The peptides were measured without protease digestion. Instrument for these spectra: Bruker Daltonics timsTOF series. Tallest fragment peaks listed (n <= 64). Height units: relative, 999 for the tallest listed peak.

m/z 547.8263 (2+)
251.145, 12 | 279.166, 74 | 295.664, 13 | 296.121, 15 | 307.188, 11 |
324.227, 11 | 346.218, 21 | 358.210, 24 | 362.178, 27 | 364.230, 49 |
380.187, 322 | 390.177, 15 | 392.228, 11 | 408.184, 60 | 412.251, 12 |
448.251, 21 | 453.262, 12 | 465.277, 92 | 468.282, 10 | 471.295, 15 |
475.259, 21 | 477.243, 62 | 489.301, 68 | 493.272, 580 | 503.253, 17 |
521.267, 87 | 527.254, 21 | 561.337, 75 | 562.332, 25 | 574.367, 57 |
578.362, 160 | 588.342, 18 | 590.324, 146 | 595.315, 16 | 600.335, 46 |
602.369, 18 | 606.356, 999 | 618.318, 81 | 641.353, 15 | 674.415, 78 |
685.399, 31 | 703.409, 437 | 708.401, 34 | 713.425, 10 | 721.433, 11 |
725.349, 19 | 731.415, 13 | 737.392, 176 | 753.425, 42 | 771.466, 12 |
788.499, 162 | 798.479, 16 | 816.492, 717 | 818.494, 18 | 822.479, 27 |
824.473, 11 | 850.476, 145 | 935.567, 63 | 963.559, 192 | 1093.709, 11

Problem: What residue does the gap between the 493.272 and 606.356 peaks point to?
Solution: Peak-to-peak difference 113.084; matches leucine or isoleucine (L/I), residue mass 113.084.

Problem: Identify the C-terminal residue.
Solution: Leucine or isoleucine (L/I).

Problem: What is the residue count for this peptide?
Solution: Residue count: 9.

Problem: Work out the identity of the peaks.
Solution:
606.356  b5
816.492  b7
493.272  b4
703.409  b6
380.187  b3
963.559  b8
788.499  a7
578.362  a5
465.277  a4
279.166  y2
489.301  y4
935.567  a8
364.230  HLL internal
685.399  b6-H2O
362.178  b3-H2O
358.210  PLF internal
475.259  b4-H2O
588.342  b5-H2O
798.479  b7-H2O
471.295  y4-H2O
251.145  HL internal
324.227  LLP internal

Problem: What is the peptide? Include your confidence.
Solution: IEHLLPLFL
Certainty: 99%

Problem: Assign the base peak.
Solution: m/z: 606.356 | Ion: b5 | Description: the first 5 residues (IEHLL), charge 1+

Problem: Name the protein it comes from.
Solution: Serine/threonine-protein phosphatase 2A 65 kDa regulatory subunit A alpha isoform (PPP2R1A, P30153), residues 362 to 370; number of other genes with the same peptide: 1.

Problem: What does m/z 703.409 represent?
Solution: Ion: b6. m/z: 703.409. Corresponds to the first 6 residues (IEHLLP), charge 1+.

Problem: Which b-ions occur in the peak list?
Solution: b3, b4, b5, b6, b7 and b8.